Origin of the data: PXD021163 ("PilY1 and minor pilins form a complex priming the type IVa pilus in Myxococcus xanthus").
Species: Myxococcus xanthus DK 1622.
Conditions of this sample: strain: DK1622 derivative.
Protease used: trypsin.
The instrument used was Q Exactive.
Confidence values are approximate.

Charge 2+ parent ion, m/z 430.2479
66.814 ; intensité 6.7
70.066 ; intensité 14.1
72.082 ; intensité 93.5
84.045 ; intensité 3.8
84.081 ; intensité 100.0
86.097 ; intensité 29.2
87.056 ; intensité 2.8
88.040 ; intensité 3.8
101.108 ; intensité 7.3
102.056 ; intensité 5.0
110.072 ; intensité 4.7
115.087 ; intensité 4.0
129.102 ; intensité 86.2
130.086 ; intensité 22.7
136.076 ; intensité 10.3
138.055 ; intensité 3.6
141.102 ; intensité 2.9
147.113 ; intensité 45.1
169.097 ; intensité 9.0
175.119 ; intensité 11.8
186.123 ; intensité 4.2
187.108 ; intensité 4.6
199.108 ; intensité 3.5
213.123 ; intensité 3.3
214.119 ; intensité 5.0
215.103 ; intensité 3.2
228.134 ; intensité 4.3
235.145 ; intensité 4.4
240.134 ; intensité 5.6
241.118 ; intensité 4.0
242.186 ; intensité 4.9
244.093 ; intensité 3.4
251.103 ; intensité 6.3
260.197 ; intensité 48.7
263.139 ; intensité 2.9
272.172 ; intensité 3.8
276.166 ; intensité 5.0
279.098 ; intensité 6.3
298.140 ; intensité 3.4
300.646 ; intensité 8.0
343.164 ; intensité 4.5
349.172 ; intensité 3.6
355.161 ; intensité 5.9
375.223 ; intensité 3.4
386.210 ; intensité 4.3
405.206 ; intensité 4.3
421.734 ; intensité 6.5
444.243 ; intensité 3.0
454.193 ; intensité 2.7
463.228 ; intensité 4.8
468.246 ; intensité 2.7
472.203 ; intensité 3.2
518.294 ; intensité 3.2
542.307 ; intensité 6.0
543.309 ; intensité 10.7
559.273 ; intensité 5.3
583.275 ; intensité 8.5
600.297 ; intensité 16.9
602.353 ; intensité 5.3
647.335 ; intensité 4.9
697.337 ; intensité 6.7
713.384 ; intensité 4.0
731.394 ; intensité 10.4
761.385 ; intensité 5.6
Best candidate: KENLDLK
ID confidence: 0.99
Modified residues: none
Calculated monoisotopic mass: 858.4811 Da
Precursor error: +0.2 ppm
Explained intensity: 60%
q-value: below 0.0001
Order taken from the database: N3-L4
Peak assignments: 84.045 = immonium E-H2O, 84.081 = immonium K-NH3, 86.097 = immonium L/I, 87.056 = immonium N, 88.040 = immonium D, 101.108 = a1+, 102.056 = immonium E, 129.102 = y1-H2O+, 130.086 = y1-NH3+, 147.113 = y1+, 240.134 = b2-H2O+, 241.118 = b2-NH3+, 242.186 = y2-H2O+, 260.197 = y2+, 343.164 = int NLD, 355.161 = b3-NH3+, 375.223 = y3+, 421.734 = precursor-NH3++, 468.246 = b4-NH3+, 472.203 = int ENLD, 583.275 = b5-NH3+, 600.297 = b5+, 602.353 = y5+, 713.384 = b6+, 731.394 = y6+